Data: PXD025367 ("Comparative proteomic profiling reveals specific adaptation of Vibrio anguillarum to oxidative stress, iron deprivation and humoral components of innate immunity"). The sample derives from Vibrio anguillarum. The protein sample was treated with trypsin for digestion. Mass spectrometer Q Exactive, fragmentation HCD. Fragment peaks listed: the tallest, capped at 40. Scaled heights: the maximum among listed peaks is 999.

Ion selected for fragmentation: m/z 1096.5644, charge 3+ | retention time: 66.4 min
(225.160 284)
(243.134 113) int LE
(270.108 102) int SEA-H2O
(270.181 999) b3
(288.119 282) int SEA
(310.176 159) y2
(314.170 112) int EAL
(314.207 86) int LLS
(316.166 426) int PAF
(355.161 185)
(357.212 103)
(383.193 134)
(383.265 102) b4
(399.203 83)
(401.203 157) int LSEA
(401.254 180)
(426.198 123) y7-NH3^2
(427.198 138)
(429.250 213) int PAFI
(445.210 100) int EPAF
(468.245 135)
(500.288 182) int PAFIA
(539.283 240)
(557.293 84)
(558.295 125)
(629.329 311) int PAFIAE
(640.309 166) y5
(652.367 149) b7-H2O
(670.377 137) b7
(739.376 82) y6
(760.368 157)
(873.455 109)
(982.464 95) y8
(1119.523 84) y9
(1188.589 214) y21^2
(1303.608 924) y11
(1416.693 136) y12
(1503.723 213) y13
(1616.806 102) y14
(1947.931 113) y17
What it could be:
1) GVLLSEALEPAFIAEMLSLPSHNEVSGWYK (90%)
PTMs: none
Formula: C151H231N35O45S
Precursor error: +3.9 ppm
Share of listed intensity explained: 75%
Precursor neutral mass: 3286.671 Da
Residues the ladder does not order: G1-L3, S5-A7, L8-E9, P10-I13, A14-M16, P20-S21, N23-E24, S26-W28, Y29-K30